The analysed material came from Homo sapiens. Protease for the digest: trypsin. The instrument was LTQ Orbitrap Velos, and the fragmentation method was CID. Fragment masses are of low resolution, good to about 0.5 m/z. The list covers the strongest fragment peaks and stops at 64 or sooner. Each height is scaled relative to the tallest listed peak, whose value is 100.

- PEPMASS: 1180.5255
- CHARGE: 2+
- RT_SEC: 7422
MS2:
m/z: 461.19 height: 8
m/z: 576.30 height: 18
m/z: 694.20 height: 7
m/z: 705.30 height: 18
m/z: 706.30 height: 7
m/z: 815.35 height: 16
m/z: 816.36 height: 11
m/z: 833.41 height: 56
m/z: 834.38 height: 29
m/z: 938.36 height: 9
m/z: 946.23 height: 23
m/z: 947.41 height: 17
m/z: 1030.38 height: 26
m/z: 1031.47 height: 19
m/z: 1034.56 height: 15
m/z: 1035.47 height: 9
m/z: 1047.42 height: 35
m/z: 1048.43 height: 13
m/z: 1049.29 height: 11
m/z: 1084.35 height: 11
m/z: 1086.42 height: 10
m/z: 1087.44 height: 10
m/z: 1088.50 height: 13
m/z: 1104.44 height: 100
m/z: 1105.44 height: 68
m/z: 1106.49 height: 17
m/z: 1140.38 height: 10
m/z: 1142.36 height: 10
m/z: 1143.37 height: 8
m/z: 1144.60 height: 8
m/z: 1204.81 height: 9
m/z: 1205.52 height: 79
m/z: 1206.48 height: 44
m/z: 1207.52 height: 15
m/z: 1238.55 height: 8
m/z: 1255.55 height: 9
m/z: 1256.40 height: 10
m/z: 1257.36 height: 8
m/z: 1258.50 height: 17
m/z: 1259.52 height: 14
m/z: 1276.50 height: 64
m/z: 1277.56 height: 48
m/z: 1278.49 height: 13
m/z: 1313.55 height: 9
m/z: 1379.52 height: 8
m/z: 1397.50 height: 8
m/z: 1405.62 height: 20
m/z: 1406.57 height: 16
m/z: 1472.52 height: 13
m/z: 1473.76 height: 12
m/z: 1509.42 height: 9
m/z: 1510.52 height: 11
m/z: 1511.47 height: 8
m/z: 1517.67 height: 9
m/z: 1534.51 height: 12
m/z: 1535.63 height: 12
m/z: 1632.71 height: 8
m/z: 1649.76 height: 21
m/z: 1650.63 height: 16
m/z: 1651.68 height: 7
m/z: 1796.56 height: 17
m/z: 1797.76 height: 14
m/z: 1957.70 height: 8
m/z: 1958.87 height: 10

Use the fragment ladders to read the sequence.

In neutral form, the 2+ precursor at m/z 1180.5255 has a mass of 2359.036 Da.

The y ladder begins at 19.018 (water plus a proton) and is read from the C-terminus:
y ion 461.19: +442.17 = an unread stretch
y ion 576.30: +115.11 = D
y ion 705.30: +129.00 = E
y ion 833.41: +128.11 = K/Q
y ion 946.23: +112.82 = L/I
y ion 1047.42: +101.19 = T
y ion 1104.44: +57.02 = G
y ion 1205.52: +101.08 = T
y ion 1276.50: +70.98 = A
y ion 1405.62: +129.12 = E
y ion 1534.51: +128.89 = E
y ion 1649.76: +115.25 = D
y ion 1796.56: +146.80 = F
Step from the last y ion to MH+: 563.48 = an unread stretch

The b ladder begins at 1.007 (a proton) and is read from the N-terminus:
b ion 1084.35: +1083.34 = an unread stretch
b ion 1256.40: +172.05 = tentatively A + T, or D + G, order unknown
b ion 1313.55: +57.15 = G

Sequence with mass gaps: [563.48 Da]FDEEATGTL(K/Q)ED[442.17 Da]. Read L as L or I.

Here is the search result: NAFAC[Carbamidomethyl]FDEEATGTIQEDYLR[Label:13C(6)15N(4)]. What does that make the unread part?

563.48 Da is NAFAC[Carbamidomethyl], whose residues add up to 563.216.
442.17 Da is YLR[Label:13C(6)15N(4)], whose residues add up to 442.257.
The peptide's calculated mass is 2359.030 Da.

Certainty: 99%
What each peak is: y9 (1104.44), y10 (1205.52), y9 13C (1105.44), y11 (1276.50), y6 (833.41), y11 13C (1277.56), y10 13C (1206.48), y8 (1047.42), y6 13C (834.38), y8-NH3 (1030.38), y7 (946.23), y14 (1649.76), y12 (1405.62), y8-NH3 13C (1031.47), y4 (576.30), y5 (705.30), y7 13C (947.41), y11-H2O (1258.50), y15 (1796.56), y6-H2O (815.35), y12 13C (1406.57), y14 13C (1650.63), y15 13C (1797.76), y11-H2O 13C (1259.52), y8 13C (1048.43), y13 (1534.51), y13 13C (1535.63), b14-NH3 (1510.52), b9 (1084.35), y9-H2O (1086.42), b11 (1256.40), y13-NH3 (1517.67), b8-NH3 (938.36), b12 (1313.55), b14-H2O (1509.42), y3 (461.19), b11 13C (1257.36), b13-NH3 (1397.50), b11-H2O (1238.55), y14-NH3 (1632.71), b14-NH3 13C (1511.47), b6-NH3 (694.20), y5 13C (706.30)